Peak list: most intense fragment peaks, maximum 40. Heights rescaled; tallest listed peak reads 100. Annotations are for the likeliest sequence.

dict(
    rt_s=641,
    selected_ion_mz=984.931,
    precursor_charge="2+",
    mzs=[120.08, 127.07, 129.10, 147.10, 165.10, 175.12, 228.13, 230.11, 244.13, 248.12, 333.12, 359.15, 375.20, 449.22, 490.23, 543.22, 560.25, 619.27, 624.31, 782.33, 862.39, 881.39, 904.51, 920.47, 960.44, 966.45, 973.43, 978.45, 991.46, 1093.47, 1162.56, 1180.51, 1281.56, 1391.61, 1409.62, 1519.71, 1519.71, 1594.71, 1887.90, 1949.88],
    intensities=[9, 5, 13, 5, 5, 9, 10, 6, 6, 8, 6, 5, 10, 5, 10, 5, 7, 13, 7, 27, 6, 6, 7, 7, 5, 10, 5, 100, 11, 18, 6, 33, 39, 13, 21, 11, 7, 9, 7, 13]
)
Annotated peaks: 175.12 is y1, 375.20 is y3, 490.23 is y4, 619.27 is y5, 782.33 is y6, 881.39 is y7, 978.45 is y8, 1093.47 is y9, 1180.51 is y10, 1281.56 is y11, 1409.62 is y12, 1594.71 is y14, 228.13 is b2, 560.25 is b5, 960.44 is y8-18, 1391.61 is y12-18, 543.22 is b5-17, 624.31 is b6-64, 230.11 is int. QT, 333.12 is int. M[+15.9949]GQ
Rank 1: LNM[+15.9949]GQQTSDPVYEDAER (confidence 0.99)
Elemental formula: C80H125N23O33S
Theoretical neutral mass: 1967.8531 Da
Share of listed intensity explained: 70%
Bond coverage: 13 of 16

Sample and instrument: Digestion of the proteins employed trypsin.